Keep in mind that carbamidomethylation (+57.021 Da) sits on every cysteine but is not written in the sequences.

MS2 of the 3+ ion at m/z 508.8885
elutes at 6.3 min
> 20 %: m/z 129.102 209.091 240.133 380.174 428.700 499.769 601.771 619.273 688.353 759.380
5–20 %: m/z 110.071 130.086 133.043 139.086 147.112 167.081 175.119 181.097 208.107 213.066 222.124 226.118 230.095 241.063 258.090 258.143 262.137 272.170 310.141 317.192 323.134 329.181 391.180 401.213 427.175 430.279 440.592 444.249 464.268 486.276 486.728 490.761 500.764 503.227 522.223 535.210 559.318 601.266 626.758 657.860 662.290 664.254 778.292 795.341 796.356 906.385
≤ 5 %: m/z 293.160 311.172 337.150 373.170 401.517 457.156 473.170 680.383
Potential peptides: {"QPD(-18.01)PDENKPMEDK": "likely", "QPDPDE(-18.01)NKPMEDK": "unlikely"}
Localization is not certain.
Source protein: Calpastatin (CAST, P20810)
Location: 582-594
Species: Homo sapiens
What each peak is for the leading candidate:
129.102,y1-H2O
619.273,y5
601.771,y10++
209.091,b2-NH3
535.210,b5
226.118,b2
664.254,b6
262.137,y2
323.134,b3
778.292,b7
208.107,b2-H2O
147.112,y1
906.385,b8
130.086,y1-NH3
486.728,y8-H2O++
310.141,y5++
522.223,y4
391.180,y3
601.266,y5-H2O
373.170,y3-H2O
473.170,internal-PMED
401.517,y10+++

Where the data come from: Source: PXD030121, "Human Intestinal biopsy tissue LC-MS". Source organism: Homo sapiens. The sample: material: colon biopsy tissue; clinical group: severe ulcerative colitis; treatment: none (no infliximab history). Proteins were proteolysed with trypsin. The measurements used Orbitrap Exploris 480 as the mass spectrometer and HCD for fragmentation.